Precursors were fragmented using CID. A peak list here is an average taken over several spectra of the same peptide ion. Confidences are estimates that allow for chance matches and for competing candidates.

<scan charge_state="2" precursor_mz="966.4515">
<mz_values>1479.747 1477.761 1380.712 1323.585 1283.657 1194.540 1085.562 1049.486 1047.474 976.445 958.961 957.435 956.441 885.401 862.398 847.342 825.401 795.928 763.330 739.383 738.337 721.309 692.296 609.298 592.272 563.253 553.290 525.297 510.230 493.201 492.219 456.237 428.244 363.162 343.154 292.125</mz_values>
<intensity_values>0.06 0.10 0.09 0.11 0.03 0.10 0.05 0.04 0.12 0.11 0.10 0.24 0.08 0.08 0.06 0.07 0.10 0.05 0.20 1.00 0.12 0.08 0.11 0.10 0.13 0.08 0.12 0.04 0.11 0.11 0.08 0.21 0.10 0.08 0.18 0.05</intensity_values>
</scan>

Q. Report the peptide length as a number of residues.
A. 17 residues in total.

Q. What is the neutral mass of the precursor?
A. 1930.888 Da, from (m/z − 1.00728) × 2.

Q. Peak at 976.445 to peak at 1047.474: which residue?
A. The separation is 71.029, consistent with alanine (A) at residue mass 71.037.

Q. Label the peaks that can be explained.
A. y4 (492.219); y5 (563.253); y6 (692.296); y7 (763.330); y8 (862.398); y9 (976.445); y10 (1047.474); y11 (1194.540); y12 (1323.585); b2 (292.125); b3 (363.162); b4 (510.230); b5 (609.298); b6 (738.337); b7 (885.401); b8 (956.441); b4-NH3 (493.201); b5-NH3 (592.272); b6-NH3 (721.309); precursor-H2O²⁺ (957.435)

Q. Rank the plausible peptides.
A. QYAFVEFANVAEAC(cam)NAK 0.99

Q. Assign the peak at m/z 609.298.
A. Peak m/z 609.298 -> b5: the first 5 residues (QYAFV), charge 1+.

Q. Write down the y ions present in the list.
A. y4, y5, y6, y7, y8, y9, y10, y11 and y12.

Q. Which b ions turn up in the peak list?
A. b2, b3, b4, b5, b6, b7 and b8.